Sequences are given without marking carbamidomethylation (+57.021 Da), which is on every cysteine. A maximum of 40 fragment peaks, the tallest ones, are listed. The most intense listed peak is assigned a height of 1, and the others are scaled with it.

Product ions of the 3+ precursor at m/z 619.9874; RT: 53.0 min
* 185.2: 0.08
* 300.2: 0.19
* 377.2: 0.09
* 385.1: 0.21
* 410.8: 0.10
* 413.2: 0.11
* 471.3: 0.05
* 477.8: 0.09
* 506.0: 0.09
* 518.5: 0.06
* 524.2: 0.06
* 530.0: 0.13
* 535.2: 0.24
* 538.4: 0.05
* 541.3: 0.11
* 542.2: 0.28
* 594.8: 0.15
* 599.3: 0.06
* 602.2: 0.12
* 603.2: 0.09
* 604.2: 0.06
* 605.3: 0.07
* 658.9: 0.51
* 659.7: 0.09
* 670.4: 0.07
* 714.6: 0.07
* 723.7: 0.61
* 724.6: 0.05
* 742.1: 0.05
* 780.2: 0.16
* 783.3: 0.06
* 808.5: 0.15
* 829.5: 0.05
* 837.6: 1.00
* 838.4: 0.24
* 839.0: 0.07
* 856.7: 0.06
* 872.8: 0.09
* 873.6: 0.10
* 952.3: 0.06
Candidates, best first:
- LADLEGALQQAKQDMAR: very high
Formula: C77H132N24O27S
Precursor error: -0.6 ppm
Backbone bonds with an ion: 9 of 16
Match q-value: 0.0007
Source protein: Keratin, type II cuticular Hb4 (Krt84, Q99M73)
Residues: 435-451
Species: Mus musculus
Neutral mass: 1856.940 Da
Peak annotations: {"185.2": "b2", "300.2": "b3", "377.2": "y3", "385.1": "a4", "413.2": "b4", "524.2": "b5-H2O", "538.4": "y9^2", "542.2": "b5", "594.8": "y10^2", "599.3": "b6", "602.2": "y5-H2O", "658.9": "y12^2", "670.4": "b7", "714.6": "y13-H2O^2", "723.7": "y13^2", "780.2": "y14^2", "783.3": "b8", "837.6": "y15^2", "872.8": "y16^2"}

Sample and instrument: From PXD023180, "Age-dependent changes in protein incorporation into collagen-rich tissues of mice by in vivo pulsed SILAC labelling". The sample material stems from Mus musculus. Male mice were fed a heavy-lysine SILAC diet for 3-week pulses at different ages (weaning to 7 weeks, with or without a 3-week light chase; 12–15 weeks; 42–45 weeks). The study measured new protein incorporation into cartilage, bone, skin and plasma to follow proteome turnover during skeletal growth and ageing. Recorded for this sample: treatment: pulsed SILAC heavy lysine diet. Cleaved with trypsin. Fragmentation by CID. Fragment m/z values are accurate only to about 0.5.